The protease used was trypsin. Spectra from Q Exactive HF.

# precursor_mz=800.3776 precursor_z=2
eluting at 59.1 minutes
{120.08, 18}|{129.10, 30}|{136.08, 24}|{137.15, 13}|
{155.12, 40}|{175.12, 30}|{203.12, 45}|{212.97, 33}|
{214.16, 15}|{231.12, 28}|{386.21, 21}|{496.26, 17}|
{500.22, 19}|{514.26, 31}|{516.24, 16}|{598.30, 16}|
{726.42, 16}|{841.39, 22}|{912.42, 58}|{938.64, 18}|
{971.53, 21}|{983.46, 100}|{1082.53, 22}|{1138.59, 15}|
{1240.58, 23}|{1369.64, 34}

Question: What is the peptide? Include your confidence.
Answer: VMEGTVAAQDEFFR (confidence 99%)

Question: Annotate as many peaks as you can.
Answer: 120.08 [F immonium]; 175.12 [y(1)]; 203.12 [a(2)]; 231.12 [b(2)]; 500.22 [b(5)-18]; 598.30 [y(4)]; 841.39 [y(6)]; 912.42 [y(7)]; 983.46 [y(8)]; 1082.53 [y(9)]; 1369.64 [y(12)]

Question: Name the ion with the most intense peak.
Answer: m/z 983.46 is labelled y(8), which refers to the last 8 residues (AAQDEFFR), charge 1+.

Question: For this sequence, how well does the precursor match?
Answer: The computed m/z is 800.3772; the error is therefore +0.5 ppm.

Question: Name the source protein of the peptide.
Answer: Tyrosine-protein kinase CSK (CSK, Q0VBZ0), residues 172 to 185.

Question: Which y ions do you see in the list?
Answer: y1, y4, y6, y7, y8, y9 and y12.